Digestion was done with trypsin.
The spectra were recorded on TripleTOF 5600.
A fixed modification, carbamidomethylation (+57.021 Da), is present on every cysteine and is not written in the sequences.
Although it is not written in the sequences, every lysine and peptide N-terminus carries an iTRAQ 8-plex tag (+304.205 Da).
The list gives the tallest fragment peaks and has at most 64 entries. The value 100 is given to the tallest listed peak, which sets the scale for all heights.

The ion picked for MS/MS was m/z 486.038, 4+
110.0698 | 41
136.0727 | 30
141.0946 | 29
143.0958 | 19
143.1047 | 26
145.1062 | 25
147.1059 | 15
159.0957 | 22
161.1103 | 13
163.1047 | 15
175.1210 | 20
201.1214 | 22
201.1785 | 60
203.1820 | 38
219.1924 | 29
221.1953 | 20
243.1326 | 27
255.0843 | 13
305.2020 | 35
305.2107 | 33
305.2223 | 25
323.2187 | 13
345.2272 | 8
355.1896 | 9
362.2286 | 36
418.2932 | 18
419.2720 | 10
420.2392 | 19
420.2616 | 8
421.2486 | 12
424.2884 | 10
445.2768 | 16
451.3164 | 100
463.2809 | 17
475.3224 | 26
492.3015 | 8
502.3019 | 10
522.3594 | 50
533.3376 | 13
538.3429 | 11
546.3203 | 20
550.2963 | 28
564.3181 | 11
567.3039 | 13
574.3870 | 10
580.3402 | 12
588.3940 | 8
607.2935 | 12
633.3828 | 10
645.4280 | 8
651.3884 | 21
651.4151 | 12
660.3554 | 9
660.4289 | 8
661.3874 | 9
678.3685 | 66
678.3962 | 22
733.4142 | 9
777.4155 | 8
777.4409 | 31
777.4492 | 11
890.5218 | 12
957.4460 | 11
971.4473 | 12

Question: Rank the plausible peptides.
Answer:
- GTTNVLEASLEAK	very strong, 99%

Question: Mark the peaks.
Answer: 451.3164 y(1) | 522.3594 y(2) | 651.3884 y(3) | 362.2286 b(1) | 463.2809 b(2) | 678.3685 b(4) | 777.4409 b(5) | 890.5218 b(6) | 633.3828 y(3)-H2O | 445.2768 b(2)-H2O | 546.3203 b(3)-H2O | 660.3554 b(4)-H2O | 305.2107 whole tag

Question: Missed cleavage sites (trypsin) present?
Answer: It has none.